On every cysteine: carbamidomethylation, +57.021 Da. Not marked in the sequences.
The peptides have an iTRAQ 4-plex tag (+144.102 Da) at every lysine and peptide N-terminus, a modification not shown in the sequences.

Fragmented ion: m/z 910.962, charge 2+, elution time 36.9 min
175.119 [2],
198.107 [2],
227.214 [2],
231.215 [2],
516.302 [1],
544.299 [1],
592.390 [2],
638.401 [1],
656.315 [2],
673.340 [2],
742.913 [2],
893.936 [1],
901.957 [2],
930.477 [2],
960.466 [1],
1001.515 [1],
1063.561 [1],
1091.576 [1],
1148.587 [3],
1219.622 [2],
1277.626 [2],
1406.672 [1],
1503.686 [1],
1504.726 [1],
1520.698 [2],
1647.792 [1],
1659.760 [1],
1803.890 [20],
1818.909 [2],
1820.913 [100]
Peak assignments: 175.119 = y1 +R, 930.477 = y8, 1001.515 = y9 +A, 1148.587 = y10 +F, 1277.626 = y11 +E, 1406.672 = y12 +E, 1520.698 = y13 +N, 544.299 = b3 +RNE, 673.340 = b4 +E, 1091.576 = b8, 1219.622 = b9 +Q, 1503.686 = y13-NH3, 656.315 = b4-NH3, 960.466 = b7-H2O, 516.302 = a3, 1063.561 = a8, 901.957 = parent-H2O++, 1820.913 = parent
Rank 1: RNEEFASLQQNANR
Conf.: very high
Modifications: only the fixed ones; Formula: C72[13C]3H121N26[15N]O26; Theoretical neutral mass: 1819.9047 Da; Intensity explained: 78%; Measured neutral mass: 1819.909 Da

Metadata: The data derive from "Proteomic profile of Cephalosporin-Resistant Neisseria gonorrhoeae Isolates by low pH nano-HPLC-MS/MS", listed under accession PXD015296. The sample comes from Neisseria gonorrhoeae. Recorded for this sample: material: cells; medium: GC agar; time: 20 h growth; extract: whole-cell lysate, tryptic peptides; itraq channels: reference strain ATCC 49226 (114) and three cephalosporin-resistant clinical isolates (115, 116, 117). Protein cleavage by trypsin. Which instrument? Q Exactive.